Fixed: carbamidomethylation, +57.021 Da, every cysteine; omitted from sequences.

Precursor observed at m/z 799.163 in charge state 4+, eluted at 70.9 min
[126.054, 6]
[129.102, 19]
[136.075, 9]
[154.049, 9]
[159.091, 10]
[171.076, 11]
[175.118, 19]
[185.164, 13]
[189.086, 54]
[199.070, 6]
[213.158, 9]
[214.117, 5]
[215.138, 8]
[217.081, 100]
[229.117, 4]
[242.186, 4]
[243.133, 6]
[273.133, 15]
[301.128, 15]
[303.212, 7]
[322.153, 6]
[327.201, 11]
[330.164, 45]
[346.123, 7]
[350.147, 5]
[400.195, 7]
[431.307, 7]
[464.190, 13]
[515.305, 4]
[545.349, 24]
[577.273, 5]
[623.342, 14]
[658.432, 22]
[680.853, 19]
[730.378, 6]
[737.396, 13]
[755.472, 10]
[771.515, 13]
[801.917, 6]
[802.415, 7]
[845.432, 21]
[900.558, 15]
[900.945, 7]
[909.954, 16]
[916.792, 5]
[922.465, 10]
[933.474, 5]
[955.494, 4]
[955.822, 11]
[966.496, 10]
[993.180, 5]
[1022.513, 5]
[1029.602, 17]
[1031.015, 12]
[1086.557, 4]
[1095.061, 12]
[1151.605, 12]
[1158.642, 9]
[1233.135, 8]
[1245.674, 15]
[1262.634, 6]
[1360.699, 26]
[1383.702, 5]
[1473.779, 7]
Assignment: SELVNWYLKEIESEIDSEEELINKKR (99%)
Matched intensity: 91%; Protein match: DNA replication licensing factor MCM6 (MCM6, Q14566); Residues: 746-771; Taxon: Homo sapiens; Observed mass: 3192.623 Da; Order not shown by the fragments: S1-E2, N5-W6
Matched peaks: {"y1": 175.118, "y2": 303.212, "y3": 431.307, "y4": 545.349, "y5": 658.432, "y6": 771.515, "y7": 900.558, "y8": 1029.602, "y8++": 515.305, "y9": 1158.642, "y10": 1245.674, "y10++": 623.342, "y11": 1360.699, "y11++": 680.853, "y12": 1473.779, "y12++": 737.396, "y13++": 801.917, "y14++": 845.432, "y15++": 909.954, "y16++": 966.496, "y17++": 1031.015, "y18++": 1095.061, "y18+++": 730.378, "y19++": 1151.605, "y20++": 1233.135, "y22+++": 922.465, "y23+++": 955.494, "y24+++": 993.180, "b2": 217.081, "b3": 330.164, "b10": 1262.634, "y15-H2O++": 900.945, "y18-NH3++": 1086.557, "b2-H2O": 199.070, "a2": 189.086, "int. LV-CO": 185.164, "int. LV": 213.158, "int. VN": 214.117, "int. EL-CO": 215.138, "int. ID": 229.117, "int. LK": 242.186, "int. EL": 243.133, "int. NW-CO": 273.133, "int. NW": 301.128, "int. WY-CO": 322.153, "int. LVN": 327.201, "int. ESE": 346.123, "int. WY": 350.147, "int. VNW": 400.195, "int. NWY": 464.190, "int. NWYL": 577.273, "immonium Y": 136.075, "immonium W": 159.091, "y13++ isotope": 802.415, "y23+++ isotope": 955.822}

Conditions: Origin (species): Homo sapiens. Experimental condition: clinical group: histologically normal; time: fetal; material: heart; extract: basic reversed-phase peptide fractionation; method: basic reversed-phase fractionation, LTQ Orbitrap Elite; fraction: 03. The protease used was trypsin. Fragmentation method: HCD.